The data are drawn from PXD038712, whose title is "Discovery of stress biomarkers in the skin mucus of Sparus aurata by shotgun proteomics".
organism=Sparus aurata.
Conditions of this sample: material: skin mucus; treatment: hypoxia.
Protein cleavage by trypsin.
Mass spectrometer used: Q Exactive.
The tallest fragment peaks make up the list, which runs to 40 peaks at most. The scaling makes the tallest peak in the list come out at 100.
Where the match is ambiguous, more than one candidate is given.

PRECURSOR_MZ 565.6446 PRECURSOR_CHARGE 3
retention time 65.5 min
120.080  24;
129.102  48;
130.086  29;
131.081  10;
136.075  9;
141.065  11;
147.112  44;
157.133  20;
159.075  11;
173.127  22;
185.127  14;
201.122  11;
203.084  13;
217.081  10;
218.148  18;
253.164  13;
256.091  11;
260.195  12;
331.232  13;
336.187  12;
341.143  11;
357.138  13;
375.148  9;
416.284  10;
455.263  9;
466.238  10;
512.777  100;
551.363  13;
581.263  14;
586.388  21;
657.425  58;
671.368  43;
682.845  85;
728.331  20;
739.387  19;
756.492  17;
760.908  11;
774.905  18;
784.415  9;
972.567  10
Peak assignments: 147.112: y1 +K | 218.148: y2 +A | 331.232: y3 +L | 671.368: y7 | 336.187: y7 2+ | 551.363: b5 | 455.263: b8 2+ +SRD | 512.777: b9 2+ +D | 682.845: b13 2+ | 739.387: b14 2+ +L | 774.905: b15 2+ +A | 129.102: y1-H2O | 130.086: y1-NH3 | 201.122: y2-NH3 | 253.164: b2-NH3 | 157.133: int LA-CO | 185.127: int LA | 341.143: int DPAG
Top candidate: LRAPLSRDDPAGDLAK, fairly high
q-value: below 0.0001; Protein's organism: Sparus aurata; Precursor neutral mass: 1693.912 Da; Residues the ladder does not order: L1-L5, S6-D8, P10-D13
Probable co-eluting peptide: GTDTVAGIGVIK, 2+, precursor 565.82. Ions: 159.075: b2 | 260.195: y2 | 375.148: b4 | 416.284: y4 | 586.388: y6 | 657.425: y7 | 756.492: y8 | 972.567: y10